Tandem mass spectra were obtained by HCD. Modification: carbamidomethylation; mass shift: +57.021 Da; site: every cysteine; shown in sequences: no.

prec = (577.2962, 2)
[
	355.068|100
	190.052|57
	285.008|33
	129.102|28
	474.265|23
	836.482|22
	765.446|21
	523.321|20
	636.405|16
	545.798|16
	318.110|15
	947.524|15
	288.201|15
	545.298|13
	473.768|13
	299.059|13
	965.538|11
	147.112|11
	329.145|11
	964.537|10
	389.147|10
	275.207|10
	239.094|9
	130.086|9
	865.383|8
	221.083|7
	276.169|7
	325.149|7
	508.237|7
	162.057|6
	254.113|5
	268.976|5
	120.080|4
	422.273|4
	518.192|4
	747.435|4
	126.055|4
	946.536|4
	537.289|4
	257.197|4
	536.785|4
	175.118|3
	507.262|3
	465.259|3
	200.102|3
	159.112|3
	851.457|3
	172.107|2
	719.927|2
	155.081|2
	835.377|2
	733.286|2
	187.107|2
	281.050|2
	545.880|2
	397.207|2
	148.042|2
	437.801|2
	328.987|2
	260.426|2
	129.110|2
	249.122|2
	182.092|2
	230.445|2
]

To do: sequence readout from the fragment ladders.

For the precursor at m/z 577.2962 in charge state 2+, the neutral mass is 1152.578 Da.

y ladder, read from the C-terminal end, beginning with water plus a proton (19.018):
y1 147.112: +128.094 = K
y2 275.207: +128.095 = K
y3 422.273: +147.066 = F
y4 523.321: +101.048 = T
y5 636.405: +113.084 = L/I
y6 765.446: +129.041 = E
y7 836.482: +71.036 = A
y8 964.537: +128.055 = Q
From the last y ion to the intact peptide (MH+): 189.05 = M(+15.99) with the terminal +42.01

From a start of one proton (1.007), the b ions read from the N-terminal end:
b1 190.052: +189.045 = M(+15.99) with the terminal +42.01
b2 318.110: +128.058 = Q
b3 389.147: +71.037 = A
b4 518.192: +129.045 = E

Match = [Acetyl]-M[Oxidation]QAEITFKK, mass (calc.) = 1152.585 Da. The mass differences alone cannot distinguish L from I.

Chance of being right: 99%
Peak annotations: 147.112 (y1) | 275.207 (y2) | 422.273 (y3) | 523.321 (y4) | 636.405 (y5) | 765.446 (y6) | 836.482 (y7) | 964.537 (y8) | 190.052 (b1) | 318.110 (b2) | 389.147 (b3) | 518.192 (b4) | 129.102 (y1-H2O) | 130.086 (y1-NH3) | 257.197 (y2-H2O) | 747.435 (y6-H2O) | 946.536 (y8-H2O) | 473.768 (y8-H2O²⁺) | 474.265 (y8-NH3²⁺) | 254.113 (b2-CH4SO) | 325.149 (b3-CH4SO) | 162.057 (a1) | 545.298 (parent-CH4SO²⁺) | 172.107 (internal QA-CO) | 200.102 (internal QA) | 249.122 (internal TF) | 276.169 (internal FK) | 329.145 (internal QAE) | 120.080 (immonium F) | 545.798 (parent-CH4SO²⁺ iso1) | 965.538 (y8 iso1)